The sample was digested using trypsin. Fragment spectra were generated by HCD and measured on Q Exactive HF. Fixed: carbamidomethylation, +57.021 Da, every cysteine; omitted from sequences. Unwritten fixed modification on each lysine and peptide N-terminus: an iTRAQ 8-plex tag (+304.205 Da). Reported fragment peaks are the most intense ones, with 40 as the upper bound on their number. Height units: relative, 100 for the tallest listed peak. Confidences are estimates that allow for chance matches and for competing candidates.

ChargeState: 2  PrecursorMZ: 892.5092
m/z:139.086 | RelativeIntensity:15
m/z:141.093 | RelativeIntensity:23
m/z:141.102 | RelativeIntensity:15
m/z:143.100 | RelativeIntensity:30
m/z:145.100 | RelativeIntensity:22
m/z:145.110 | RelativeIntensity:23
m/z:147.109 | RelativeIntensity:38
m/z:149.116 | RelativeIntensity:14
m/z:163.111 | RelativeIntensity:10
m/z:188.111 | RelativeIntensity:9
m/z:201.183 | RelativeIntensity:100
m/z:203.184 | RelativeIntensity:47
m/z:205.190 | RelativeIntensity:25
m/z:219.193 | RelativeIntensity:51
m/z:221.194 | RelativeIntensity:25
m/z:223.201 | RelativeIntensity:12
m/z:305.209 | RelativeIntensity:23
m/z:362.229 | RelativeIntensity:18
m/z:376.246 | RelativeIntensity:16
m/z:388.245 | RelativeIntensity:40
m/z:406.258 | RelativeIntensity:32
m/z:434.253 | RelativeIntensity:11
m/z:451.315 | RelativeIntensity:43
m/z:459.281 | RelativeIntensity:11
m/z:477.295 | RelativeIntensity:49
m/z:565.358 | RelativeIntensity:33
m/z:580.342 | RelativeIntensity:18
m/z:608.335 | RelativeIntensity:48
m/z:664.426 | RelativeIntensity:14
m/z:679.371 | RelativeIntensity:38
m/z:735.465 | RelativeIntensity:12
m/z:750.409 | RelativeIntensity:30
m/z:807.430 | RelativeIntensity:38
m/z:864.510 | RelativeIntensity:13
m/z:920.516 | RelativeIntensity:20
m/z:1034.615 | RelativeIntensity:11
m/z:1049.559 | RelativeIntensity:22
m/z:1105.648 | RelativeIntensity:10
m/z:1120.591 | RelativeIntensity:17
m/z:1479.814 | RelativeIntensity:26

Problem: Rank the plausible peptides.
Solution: TAMAAGIEAVNK
Match confidence: 0.99

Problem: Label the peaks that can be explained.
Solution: 305.209 -> tag ion, 406.258 -> b1, 451.315 -> y1, 459.281 -> b2-H2O, 477.295 -> b2, 565.358 -> y2, 580.342 -> a3, 608.335 -> b3, 664.426 -> y3, 679.371 -> b4, 735.465 -> y4, 750.409 -> b5, 807.430 -> b6, 864.510 -> y5, 920.516 -> b7, 1034.615 -> y7, 1049.559 -> b8, 1105.648 -> y8, 1120.591 -> b9

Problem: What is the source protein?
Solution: Carboxysome shell protein CcmK (ccmK3, B0JGU5), residues 57 to 68.